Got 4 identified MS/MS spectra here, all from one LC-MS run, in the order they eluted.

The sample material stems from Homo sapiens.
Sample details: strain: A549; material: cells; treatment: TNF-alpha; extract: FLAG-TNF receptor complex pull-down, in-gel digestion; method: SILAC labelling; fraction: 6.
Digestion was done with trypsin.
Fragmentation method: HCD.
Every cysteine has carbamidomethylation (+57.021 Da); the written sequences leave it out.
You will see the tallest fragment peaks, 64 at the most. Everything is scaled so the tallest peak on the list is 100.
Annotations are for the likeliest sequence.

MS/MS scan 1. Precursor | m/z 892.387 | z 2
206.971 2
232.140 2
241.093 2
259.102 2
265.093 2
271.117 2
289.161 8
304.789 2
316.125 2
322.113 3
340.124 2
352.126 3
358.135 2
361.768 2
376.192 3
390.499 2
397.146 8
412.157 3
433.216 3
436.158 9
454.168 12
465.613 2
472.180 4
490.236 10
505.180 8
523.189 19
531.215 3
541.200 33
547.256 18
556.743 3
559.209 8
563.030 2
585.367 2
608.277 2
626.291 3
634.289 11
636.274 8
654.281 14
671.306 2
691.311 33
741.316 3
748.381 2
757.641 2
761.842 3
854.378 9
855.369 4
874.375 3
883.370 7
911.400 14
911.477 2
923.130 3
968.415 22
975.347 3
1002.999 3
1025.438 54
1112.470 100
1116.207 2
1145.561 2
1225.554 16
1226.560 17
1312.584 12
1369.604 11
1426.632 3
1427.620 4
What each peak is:
y2 +GR	232.140
y3 +G	289.161
y4 +S	376.192
y5 +G	433.216
y6 +G	490.236
y7 +G	547.256
y8 +S	634.289
y9 +G	691.311
y10 +Y	854.378
y11 +G	911.400
y12 +G	968.415
y13 +G	1025.438
y14 +S	1112.470
y14^2+	556.743
y15 +I	1225.554
y16 +S	1312.584
y17 +G	1369.604
y18 +G	1426.632
b5	358.135
b7 +GG	472.180
b8 +S	559.209
y20-H2O^2+	761.842
b5-H2O	340.124
b6-H2O	397.146
b7-H2O	454.168
b8-H2O	541.200
b9-H2O	654.281
b10-H2O	741.316
a8	531.215
prec-H2O^2+	883.370
internal GSGG	259.102
y15 iso1	1226.560
Suggested sequence: [Acetyl]-GGSGGGGSISGGGYGSGGGSGGR
Probability correct: 99%

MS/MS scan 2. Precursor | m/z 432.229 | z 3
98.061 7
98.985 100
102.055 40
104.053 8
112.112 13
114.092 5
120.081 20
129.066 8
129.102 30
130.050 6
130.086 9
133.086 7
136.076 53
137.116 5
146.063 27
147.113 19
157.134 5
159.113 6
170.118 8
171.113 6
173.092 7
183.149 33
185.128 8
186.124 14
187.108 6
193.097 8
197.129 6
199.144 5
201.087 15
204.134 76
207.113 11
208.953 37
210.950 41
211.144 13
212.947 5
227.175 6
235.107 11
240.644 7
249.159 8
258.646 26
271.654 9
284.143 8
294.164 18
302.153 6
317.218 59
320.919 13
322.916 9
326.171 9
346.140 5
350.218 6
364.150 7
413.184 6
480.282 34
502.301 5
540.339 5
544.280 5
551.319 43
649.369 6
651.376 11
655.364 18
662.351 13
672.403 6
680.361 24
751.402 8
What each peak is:
y1 +K	147.113
y2 +G	204.134
y3 +L	317.218
y3^2+	159.113
y4 +Y	480.282
y4^2+	240.644
y5 +A	551.319
y6 +E	680.361
y7 +A	751.402
b2 +[Acetyl]-MK	302.153
b4 +EI	544.280
y1-H2O	129.102
y1-NH3	130.086
y2-H2O	186.124
y2-NH3	187.108
y6-H2O	662.351
b2-H2O	284.143
b3-H2O	413.184
a1	146.063
internal EAY-H2O	346.140
internal EAY	364.150
E immonium	102.055
M immonium	104.053
Y immonium	136.076
Suggested sequence: [Acetyl]-MKEIAEAYLGK
Probability correct: 99%

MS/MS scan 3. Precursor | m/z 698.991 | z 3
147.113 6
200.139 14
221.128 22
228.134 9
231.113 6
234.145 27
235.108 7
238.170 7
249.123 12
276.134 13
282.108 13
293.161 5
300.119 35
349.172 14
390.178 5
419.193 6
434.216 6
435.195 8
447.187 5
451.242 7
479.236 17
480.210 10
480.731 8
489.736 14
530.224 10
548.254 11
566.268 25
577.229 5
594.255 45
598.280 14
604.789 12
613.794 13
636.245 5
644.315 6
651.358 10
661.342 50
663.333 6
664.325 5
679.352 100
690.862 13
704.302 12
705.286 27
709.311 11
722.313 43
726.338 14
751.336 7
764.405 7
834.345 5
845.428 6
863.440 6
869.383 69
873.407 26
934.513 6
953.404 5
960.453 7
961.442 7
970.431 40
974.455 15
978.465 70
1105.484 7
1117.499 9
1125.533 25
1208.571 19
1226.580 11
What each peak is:
y1 +K	147.113
y2 +S	234.145
y3 +N[Deamidated]	349.172
y4 +M	480.210
y5 +N	594.255
y6 +Q	722.313
y7 +F	869.383
y7^2+	435.195
y8 +T	970.431
y9 +F	1117.499
b2 +NL	228.134
b4 +NH	479.236
b5 +S	566.268
b6 +L	679.352
b8 +PS	863.440
b9 +D	978.465
b9^2+	489.736
b10 +F	1125.533
b11 +T	1226.580
b11^2+	613.794
y5-NH3	577.229
y6-H2O	704.302
y6-NH3	705.286
y8-NH3	953.404
b5-H2O	548.254
b6-H2O	661.342
b8-H2O	845.428
b9-H2O	960.453
b9-NH3	961.442
b9-H2O^2+	480.731
b11-H2O	1208.571
b11-H2O^2+	604.789
a2	200.139
a4	451.242
a6	651.358
internal FT-CO	221.128
internal FT-H2O	231.113
internal FT	249.123
internal FQ	276.134
internal PSD-H2O	282.108
internal PSD	300.119
internal FQN	390.178
internal PSDF	447.187
Suggested sequence: NLNHSLPSDFTFQNMN[Deamidated]SK
Probability correct: 99%

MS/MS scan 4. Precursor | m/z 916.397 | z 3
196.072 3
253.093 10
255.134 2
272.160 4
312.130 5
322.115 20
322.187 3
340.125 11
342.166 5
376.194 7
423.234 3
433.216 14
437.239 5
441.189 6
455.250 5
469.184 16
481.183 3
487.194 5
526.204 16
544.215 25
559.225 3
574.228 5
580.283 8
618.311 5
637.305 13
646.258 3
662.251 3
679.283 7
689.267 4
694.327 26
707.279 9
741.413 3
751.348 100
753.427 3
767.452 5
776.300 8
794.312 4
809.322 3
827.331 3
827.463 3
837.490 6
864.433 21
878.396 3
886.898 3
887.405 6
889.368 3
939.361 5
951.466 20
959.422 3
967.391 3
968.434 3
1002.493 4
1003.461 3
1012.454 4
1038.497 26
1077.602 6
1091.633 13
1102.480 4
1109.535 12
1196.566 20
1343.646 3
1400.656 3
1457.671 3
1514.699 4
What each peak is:
y4	376.194
y5 +G	433.216
y6 +F	580.283
y7 +G	637.305
y8 +G	694.327
y9 +G	751.348
y10 +L	864.433
y11 +S	951.466
y12 +S	1038.497
y13 +A	1109.535
y14 +S	1196.566
y15 +F	1343.646
y16 +G	1400.656
y17 +G	1457.671
y18 +G	1514.699
y22^2+	886.898
y23^2+ +Y	968.434
y22-NH3^2+	878.396
y23-H2O^2+	959.422
b3-H2O	196.072
b4-H2O	253.093
b5-H2O	340.125
b6-H2O	487.194
b7-H2O	544.215
b8-H2O	707.279
b9-H2O	794.312
y22^2+ iso1	887.405
Suggested sequence: [Acetyl]-GGGGSFGYSYGGGSGGGFSASSLGGGFGGGSR
Probability correct: 99%